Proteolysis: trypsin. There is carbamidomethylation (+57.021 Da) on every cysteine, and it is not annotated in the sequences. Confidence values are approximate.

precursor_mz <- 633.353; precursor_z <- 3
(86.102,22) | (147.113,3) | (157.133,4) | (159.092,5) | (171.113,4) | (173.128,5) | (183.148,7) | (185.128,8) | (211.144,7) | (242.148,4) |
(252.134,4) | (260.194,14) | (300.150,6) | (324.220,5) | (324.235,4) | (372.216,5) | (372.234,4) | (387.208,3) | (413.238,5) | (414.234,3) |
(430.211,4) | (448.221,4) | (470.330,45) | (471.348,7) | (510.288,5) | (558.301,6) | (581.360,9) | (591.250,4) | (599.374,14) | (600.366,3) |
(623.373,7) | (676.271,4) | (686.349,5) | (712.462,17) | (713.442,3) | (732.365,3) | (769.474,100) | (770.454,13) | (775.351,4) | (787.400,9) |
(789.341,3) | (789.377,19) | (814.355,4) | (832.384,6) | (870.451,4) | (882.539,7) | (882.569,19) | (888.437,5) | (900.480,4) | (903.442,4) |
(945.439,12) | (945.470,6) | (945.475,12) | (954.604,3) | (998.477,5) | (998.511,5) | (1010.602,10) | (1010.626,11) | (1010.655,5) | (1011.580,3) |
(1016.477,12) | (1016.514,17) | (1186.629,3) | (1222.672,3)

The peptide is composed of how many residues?
Residue count: 19.

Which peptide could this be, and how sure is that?
  IALDFGN[Deamidated]GVGALGLEPILK [95%]

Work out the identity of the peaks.
147.113 y1+ +K
260.194 y2+ +L
470.330 y4+ +PI
599.374 y5+ +E
712.462 y6+ +L
769.474 y7+ +G
882.569 y8+ +L
1010.626 y10+ +GA
185.128 b2+ +IA
413.238 b4+ +LD
732.365 b7+ +FGN[Deamidated]
789.377 b8+ +G
888.437 b9+ +V
945.470 b10+ +G
1016.514 b11+ +A
1186.629 b13+ +LG
581.360 y5-H2O+
870.451 b9-H2O+
998.511 b11-H2O+
157.133 a2+
171.113 internal LG
183.148 internal PI-CO
211.144 internal PI
242.148 internal GAL

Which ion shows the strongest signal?
m/z 769.474 is due to y7+, that is, the last 7 residues (GLEPILK), charge 1+.